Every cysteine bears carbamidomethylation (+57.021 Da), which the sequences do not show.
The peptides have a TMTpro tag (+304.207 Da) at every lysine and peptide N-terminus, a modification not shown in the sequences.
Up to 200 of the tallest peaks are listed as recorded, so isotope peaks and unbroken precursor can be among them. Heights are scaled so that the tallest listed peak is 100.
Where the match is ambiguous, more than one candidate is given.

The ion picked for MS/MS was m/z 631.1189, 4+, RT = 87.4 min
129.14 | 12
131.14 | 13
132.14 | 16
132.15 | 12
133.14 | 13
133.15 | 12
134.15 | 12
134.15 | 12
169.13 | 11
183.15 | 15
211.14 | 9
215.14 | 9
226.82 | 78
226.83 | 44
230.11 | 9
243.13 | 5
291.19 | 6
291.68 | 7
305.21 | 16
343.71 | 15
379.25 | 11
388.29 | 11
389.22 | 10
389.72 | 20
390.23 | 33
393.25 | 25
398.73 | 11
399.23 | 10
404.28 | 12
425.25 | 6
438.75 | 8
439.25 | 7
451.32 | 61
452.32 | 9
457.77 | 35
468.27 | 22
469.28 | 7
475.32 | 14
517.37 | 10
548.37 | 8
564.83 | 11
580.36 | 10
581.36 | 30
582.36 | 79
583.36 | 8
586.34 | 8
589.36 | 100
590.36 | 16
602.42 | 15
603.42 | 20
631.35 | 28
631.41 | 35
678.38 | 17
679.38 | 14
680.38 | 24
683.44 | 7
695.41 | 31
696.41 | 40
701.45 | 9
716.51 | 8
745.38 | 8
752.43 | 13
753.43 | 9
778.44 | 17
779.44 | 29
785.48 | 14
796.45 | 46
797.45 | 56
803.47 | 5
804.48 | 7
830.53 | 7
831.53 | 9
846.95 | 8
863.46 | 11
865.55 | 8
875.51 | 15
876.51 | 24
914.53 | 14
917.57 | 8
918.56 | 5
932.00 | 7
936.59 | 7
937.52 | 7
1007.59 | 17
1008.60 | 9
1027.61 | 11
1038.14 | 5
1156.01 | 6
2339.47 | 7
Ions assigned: 451.32 y(1), 582.36 y(2), 291.68 y(2) 2+, 865.55 y(5), 936.59 y(6), 404.28 b(1), 475.32 b(2), 589.36 b(3), 785.48 b(5), 914.53 b(6), 1027.61 b(7), 439.25 int PVEI, 305.21 tag ion, 129.14 reporter, 131.14 reporter, 132.14 reporter, 132.15 reporter, 133.14 reporter, 133.15 reporter, 134.15 reporter, 134.15 reporter, 452.32 y(1) isotope, 583.36 y(2) isotope, 590.36 b(3) isotope
Putative peptide: VANPVEITQISEAGLIMK
Estimated probability: 99%
Modified residues: only the fixed ones; Chemical formula: C100[13C]14H195N23[15N]4O33S; Cleavages seen: 10 of 17; Taxon: Bdellovibrio bacteriovorus

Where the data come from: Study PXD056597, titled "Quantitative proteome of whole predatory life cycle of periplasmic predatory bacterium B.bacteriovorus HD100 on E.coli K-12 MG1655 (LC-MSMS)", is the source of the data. organism=Bdellovibrio bacteriovorus HD100. The sample: strain: HD100 and K-12 MG1655; material: cell pellet; genotype: wild type; medium: Ca/HEPES buffer. Digestion enzyme: trypsin. For these measurements the instrument was Orbitrap Fusion Lumos.